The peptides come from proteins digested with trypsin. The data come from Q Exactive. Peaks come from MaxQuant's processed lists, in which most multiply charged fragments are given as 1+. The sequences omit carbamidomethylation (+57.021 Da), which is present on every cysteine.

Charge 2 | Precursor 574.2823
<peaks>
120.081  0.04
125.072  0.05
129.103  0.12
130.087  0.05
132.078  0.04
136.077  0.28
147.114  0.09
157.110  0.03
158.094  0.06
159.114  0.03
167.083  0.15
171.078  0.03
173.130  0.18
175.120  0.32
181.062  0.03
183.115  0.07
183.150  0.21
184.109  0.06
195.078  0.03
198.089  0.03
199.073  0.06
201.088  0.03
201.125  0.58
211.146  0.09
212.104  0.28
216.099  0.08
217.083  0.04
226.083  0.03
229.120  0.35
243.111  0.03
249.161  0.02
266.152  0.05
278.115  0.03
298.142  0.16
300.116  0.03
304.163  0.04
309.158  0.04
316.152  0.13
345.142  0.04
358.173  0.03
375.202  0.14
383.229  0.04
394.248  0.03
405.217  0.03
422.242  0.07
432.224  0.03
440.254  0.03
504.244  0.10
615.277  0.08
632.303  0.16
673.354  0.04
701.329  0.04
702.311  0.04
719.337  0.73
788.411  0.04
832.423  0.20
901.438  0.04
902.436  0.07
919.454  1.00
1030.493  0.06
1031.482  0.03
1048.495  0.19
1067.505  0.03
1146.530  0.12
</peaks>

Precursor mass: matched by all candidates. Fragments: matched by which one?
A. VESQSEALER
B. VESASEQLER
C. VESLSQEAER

C fits best. b and y ions matched in the spectrum: 7 for A, 7 for B and 11 for C.

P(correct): 99%
Interpreted peaks: 175.12 y1, 304.16 y2, 375.20 y3, 504.24 y4, 632.30 y5, 719.34 y6, 832.42 y7, 919.45 y8, 1048.50 y9, 229.12 b2, 316.15 b3, 157.11 y1-H2O, 158.09 y1-NH3, 358.17 y3-NH3, 615.28 y5-NH3, 701.33 y6-H2O, 702.31 y6-NH3, 901.44 y8-H2O, 902.44 y8-NH3, 1030.49 y9-H2O, 298.14 b3-H2O, 201.13 a2, 198.09 internal SQ-H2O, 199.07 internal ES-H2O, 201.09 internal EA, 216.10 internal SQ, 217.08 internal ES, 345.14 internal SQE